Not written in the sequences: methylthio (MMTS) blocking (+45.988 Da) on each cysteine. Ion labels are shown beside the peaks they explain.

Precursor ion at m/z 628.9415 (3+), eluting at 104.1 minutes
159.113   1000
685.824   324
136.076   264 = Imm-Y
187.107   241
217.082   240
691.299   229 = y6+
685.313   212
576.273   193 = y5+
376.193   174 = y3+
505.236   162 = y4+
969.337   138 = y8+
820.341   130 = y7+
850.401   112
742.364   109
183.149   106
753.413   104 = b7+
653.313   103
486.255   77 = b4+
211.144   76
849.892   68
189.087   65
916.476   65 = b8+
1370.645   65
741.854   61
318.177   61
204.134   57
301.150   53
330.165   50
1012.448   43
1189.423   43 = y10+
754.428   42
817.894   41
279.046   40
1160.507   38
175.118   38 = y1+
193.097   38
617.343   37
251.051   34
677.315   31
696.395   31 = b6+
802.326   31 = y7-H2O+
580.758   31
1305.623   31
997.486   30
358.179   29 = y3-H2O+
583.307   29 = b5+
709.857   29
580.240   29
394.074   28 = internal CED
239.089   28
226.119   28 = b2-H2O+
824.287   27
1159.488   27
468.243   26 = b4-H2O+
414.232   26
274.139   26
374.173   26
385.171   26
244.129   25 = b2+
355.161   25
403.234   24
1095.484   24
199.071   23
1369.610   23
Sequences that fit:
- N(+0.98)KIEPLGYCEDAESNR (0.98)
Elemental formula: C77H121N21O30S2
Error: -0.2 ppm
Share of listed intensity explained: 33%
Source protein: PHD finger protein 3 (PHF3, Q92576)
Location: 394-409
Neutral mass: 1883.803 Da

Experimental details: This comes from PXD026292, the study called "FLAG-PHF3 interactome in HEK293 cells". Sample source (organism): Homo sapiens. Sample details: strain: HEK293T; material: cells (anti-FLAG immunoprecipitate); time: 48 h after transfection. The digestion used trypsin. Instrument: Q Exactive; fragmentation: HCD.